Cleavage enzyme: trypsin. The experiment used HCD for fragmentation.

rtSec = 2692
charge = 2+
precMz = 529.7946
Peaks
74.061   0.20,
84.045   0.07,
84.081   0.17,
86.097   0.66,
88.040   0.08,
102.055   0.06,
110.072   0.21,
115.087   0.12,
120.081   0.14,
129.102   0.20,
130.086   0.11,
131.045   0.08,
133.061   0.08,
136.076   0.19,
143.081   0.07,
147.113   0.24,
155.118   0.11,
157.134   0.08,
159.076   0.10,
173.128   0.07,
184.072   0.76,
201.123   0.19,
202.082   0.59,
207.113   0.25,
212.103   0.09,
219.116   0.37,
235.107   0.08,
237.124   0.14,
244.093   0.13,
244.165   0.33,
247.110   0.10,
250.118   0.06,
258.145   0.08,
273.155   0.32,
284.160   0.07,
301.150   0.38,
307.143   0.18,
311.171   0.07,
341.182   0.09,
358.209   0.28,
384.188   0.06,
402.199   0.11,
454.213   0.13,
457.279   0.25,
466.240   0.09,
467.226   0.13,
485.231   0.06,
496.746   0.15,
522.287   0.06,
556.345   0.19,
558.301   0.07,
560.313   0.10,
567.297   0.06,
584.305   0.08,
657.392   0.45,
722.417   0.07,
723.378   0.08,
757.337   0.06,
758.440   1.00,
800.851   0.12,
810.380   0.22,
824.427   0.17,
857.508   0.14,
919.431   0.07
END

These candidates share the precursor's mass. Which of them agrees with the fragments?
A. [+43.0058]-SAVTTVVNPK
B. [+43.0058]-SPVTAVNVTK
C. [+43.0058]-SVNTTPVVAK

Candidate A, [+43.0058]-SAVTTVVNPK. The counts of b and y ions that match are 12 for A, 2 for B and 2 for C.

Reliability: secure
Peak labels: y7 (758.440); b2-H2O (184.072); b2 (202.082); y6 (657.392); b3 (301.150); y2 (244.165); a3 (273.155); y3 (358.209); y4 (457.279); y1 (147.113); y1-H2O (129.102); immonium T (74.061); y5 (556.345); internal VT (201.123); immonium K-NH3 (84.081); y8 (857.508); y1-NH3 (130.086); b4 (402.199); y3-NH3 (341.182); internal NP (212.103); b1 (131.045); b6-H2O (584.305); internal VNP (311.171); internal VT-CO (173.128); b5-H2O (485.231); b4-H2O (384.188)